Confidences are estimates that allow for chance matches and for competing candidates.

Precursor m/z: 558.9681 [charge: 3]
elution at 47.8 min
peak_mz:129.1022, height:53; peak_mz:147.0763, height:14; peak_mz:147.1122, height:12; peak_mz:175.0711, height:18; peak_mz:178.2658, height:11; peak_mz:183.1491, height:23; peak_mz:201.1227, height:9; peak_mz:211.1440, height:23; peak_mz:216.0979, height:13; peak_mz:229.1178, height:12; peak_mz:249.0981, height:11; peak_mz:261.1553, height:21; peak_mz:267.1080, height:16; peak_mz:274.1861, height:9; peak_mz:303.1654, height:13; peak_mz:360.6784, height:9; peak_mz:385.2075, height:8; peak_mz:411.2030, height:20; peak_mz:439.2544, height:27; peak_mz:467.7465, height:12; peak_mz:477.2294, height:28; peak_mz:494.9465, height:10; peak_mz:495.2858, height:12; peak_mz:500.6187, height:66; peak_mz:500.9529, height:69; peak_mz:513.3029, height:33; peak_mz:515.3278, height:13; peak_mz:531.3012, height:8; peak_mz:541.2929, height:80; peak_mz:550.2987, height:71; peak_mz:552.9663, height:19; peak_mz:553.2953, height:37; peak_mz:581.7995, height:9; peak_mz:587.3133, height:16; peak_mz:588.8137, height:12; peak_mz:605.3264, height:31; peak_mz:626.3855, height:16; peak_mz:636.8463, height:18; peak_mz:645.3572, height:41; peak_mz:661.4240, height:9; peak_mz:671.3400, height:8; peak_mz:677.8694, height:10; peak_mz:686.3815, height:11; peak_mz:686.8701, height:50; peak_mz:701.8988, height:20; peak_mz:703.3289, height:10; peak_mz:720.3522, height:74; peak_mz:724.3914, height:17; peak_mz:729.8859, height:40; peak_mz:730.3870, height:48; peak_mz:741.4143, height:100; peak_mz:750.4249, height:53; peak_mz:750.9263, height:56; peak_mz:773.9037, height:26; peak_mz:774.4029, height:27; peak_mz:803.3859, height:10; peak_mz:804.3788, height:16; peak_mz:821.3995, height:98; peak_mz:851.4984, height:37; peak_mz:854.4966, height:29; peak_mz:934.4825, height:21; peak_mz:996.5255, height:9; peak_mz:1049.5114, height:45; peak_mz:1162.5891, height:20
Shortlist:
1. KSSPLLDITN(deam)KSENK [high, 99%]
Mods: deamidation on N10 | Molecular formula: C71H123N19O27 | Theoretical neutral mass: 1673.8836 Da | Precursor error: -0.7 ppm | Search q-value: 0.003 | Protein match: Shugoshin (SGO1, Q08490) | Residues whose order the peaks leave open: P4-L5, S12-E13
Annotated peaks: b7 = 741.41, y7 = 821.40, y6 = 720.35, y1-H2O = 129.10, y12++ = 686.87, y13++ = 730.39, y9 = 1049.51, precursor-NH3+++ = 553.30, b5 = 513.30, y5 = 605.33, b8 = 854.50, y4 = 477.23, y14++ isotope = 774.40, int. PLLD = 439.25, y14++ = 773.90, int. PL-CO = 183.15, int. PL = 211.14, y2 = 261.16, y8 = 934.48, y10 = 1162.59, y7++ = 411.20, precursor-H2O+++ = 552.97, int. SS = 175.07, b7-NH3 = 724.39, y5-H2O = 587.31, b6 = 626.39, y7-NH3 = 804.38, int. SS-CO = 147.08, b3 = 303.17, y1 = 147.11, int. LD = 229.12, y8++ = 467.75, y6-NH3 = 703.33, y12-H2O++ = 677.87, y7-H2O = 803.39, y6++ = 360.68, y10++ = 581.80, int. LD-CO = 201.12, int. SSPL = 385.21

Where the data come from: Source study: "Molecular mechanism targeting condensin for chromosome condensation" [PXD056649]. The specimen is from Saccharomyces cerevisiae. Sample conditions: material: recombinant Sgo1 (350-590) with Ycg1 (6-932, delta 499-555)-Brn1 (384-529); treatment: BS3 crosslinking; extract: gel band, trypsin digest. The digestion used trypsin. Acquired on Orbitrap Fusion Lumos.